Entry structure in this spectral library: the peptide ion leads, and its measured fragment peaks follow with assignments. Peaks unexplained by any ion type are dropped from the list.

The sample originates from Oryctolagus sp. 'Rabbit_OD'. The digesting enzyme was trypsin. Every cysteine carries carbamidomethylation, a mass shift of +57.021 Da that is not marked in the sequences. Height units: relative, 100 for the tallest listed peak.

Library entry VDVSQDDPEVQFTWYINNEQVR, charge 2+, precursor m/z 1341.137
175.121	54	y1
187.110	20	a2
215.105	43	b2
216.100	45	internal SQ
227.104	43	internal PE
314.176	15	b3
326.173	56	internal PEV
331.129	16	internal SQD
342.132	12	internal DPE
402.249	25	y3
446.155	20	internal SQDD
759.380	94	y6
872.465	72	y7
985.411	16	b9
1035.535	100	y8
1084.488	17	b10
1221.601	64	y9
1322.674	53	y10
1469.713	60	y11
1597.790	55	y12
1922.960	44	y15
P(correct): 0.99